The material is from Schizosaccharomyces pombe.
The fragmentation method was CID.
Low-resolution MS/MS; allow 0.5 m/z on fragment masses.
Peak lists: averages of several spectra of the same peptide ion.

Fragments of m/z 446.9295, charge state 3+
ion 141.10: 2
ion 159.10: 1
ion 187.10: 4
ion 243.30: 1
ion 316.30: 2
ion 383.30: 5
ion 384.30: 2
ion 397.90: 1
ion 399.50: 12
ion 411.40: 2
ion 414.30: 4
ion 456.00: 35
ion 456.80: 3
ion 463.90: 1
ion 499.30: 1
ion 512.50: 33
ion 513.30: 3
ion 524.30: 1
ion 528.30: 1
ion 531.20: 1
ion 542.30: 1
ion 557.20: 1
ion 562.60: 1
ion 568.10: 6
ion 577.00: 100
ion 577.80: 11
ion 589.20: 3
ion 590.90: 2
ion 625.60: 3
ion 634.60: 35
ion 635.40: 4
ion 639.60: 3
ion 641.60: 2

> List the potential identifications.
ADELIRLNPGLK
Confidence: confident

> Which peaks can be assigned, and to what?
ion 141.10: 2 [unknown]
ion 159.10: 1 [unknown]
ion 187.10: 4 [b(2)]
ion 243.30: 1 [unknown]
ion 316.30: 2 [unknown]
ion 383.30: 5 [unknown]
ion 384.30: 2 [unknown]
ion 397.90: 1 [unknown]
ion 399.50: 12 [y(7)^2+]
ion 411.40: 2 [unknown]
ion 414.30: 4 [y(4)]
ion 456.00: 35 [y(8)^2+]
ion 456.80: 3 [unknown]
ion 463.90: 1 [unknown]
ion 499.30: 1 [unknown]
ion 512.50: 33 [y(9)^2+]
ion 513.30: 3 [unknown]
ion 524.30: 1 [unknown]
ion 528.30: 1 [unknown]
ion 531.20: 1 [unknown]
ion 542.30: 1 [unknown]
ion 557.20: 1 [unknown]
ion 562.60: 1 [unknown]
ion 568.10: 6 [unknown]
ion 577.00: 100 [y(10)^2+]
ion 577.80: 11 [unknown]
ion 589.20: 3 [unknown]
ion 590.90: 2 [unknown]
ion 625.60: 3 [unknown]
ion 634.60: 35 [y(11)^2+]
ion 635.40: 4 [unknown]
ion 639.60: 3 [unknown]
ion 641.60: 2 [unknown]

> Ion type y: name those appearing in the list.
y4, y7, y8, y9, y10 and y11.